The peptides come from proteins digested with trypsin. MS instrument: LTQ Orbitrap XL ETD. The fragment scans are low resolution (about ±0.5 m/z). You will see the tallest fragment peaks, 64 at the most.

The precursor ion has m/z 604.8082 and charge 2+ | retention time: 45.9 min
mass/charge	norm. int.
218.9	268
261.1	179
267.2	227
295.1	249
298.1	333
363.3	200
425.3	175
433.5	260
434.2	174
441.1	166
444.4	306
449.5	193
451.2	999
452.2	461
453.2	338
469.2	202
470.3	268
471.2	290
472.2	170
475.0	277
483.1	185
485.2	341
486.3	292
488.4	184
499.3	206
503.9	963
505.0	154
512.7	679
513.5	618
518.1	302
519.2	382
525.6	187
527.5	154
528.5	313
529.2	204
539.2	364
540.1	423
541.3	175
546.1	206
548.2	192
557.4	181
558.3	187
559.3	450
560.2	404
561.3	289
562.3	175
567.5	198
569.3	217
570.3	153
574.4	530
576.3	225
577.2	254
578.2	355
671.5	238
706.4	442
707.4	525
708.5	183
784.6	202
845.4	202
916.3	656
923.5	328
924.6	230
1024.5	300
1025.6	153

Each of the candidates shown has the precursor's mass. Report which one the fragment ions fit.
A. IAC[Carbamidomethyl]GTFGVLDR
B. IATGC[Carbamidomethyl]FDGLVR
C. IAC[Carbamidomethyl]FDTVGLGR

B
A count of matched b and y ions gives 6 for A, 8 for B and 4 for C.

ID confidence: firm, 99%
Peak annotations:
- 444.4: y4
- 512.7: y9++
- 559.3: y5
- 706.4: y6
- 923.5: y8
- 924.6: y8 isotope
- 1024.5: y9
- 1025.6: y9 isotope